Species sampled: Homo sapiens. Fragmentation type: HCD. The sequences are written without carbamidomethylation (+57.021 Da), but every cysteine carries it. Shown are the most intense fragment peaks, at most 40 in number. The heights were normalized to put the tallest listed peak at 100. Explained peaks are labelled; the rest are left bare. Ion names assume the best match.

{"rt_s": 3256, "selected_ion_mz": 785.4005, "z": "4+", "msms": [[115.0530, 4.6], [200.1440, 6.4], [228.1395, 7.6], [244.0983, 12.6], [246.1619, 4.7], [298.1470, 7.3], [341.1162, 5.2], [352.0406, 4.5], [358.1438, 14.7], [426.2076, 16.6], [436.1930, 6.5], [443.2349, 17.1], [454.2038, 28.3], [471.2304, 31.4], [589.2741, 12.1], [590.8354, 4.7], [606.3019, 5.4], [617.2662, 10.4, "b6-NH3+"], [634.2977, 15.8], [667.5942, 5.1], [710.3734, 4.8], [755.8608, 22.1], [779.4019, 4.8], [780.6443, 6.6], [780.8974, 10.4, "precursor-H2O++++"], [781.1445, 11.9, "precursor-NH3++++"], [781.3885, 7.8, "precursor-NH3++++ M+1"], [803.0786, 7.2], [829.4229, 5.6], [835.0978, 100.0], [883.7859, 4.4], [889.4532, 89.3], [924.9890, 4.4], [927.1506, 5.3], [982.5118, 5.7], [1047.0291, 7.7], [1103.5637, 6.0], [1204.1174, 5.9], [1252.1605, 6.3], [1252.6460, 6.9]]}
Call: GGENIYPAELEDFFHTHPKVQEVQVVGV (tentative)
Observed mass: 3137.573 Da